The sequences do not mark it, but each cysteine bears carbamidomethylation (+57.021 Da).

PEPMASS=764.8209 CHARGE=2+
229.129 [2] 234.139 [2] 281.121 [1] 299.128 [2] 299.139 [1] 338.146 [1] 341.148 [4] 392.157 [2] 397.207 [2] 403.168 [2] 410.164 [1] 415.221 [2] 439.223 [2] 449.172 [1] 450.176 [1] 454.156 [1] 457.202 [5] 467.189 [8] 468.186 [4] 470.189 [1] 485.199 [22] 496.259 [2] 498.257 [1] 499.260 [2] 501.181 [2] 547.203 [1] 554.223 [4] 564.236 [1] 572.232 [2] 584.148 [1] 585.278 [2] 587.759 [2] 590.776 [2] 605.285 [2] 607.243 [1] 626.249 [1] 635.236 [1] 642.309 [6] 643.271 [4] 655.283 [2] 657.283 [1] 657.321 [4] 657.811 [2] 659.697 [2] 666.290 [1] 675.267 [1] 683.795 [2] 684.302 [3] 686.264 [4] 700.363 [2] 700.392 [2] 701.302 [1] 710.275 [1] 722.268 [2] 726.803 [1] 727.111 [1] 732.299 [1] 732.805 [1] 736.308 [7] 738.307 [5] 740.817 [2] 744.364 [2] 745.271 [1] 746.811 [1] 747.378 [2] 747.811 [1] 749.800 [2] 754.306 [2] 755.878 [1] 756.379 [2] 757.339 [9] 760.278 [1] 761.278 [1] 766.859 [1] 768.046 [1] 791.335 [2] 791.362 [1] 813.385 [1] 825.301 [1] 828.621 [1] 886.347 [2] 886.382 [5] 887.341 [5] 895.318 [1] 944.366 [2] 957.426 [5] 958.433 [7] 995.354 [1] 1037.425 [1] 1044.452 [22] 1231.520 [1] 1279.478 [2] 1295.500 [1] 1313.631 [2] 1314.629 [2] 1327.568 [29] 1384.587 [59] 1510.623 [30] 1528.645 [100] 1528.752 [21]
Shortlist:
1) GSGPGESAEDGSTYSK, probability 0.99
Modifications: none
Monoisotopic mass: 1527.6325 Da
Backbone bonds with an ion: 13 of 15
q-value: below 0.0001
Source protein: Hypothetical lipoprotein (Fjoh_3899, A5FD13)
Position in protein: 83-98
Protein's organism: Flavobacterium johnsoniae
Measured neutral mass: 1527.627 Da
Assigned peaks:
397.207: y3
498.257: y4
642.309: y6
757.339: y7
886.382: y8
957.426: y9
1044.452: y10
1327.568: y13
1384.587: y14
736.308: y15++
299.139: b4
485.199: b6
572.232: b7
643.271: b8
887.341: b10
944.366: b11
1295.500: b14
607.243: y12-NH3++
655.283: y13-H2O++
683.795: y14-H2O++
281.121: b4-H2O
338.146: b5-H2O
467.189: b6-H2O
554.223: b7-H2O
754.306: b9-H2O
457.202: a6
1528.645: parent
341.148: int(GPGE)

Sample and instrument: The sample was obtained from Flavobacterium johnsoniae. Sample details: medium: CYE medium. Digestion of the proteins employed trypsin. Data acquired on timsTOF Pro.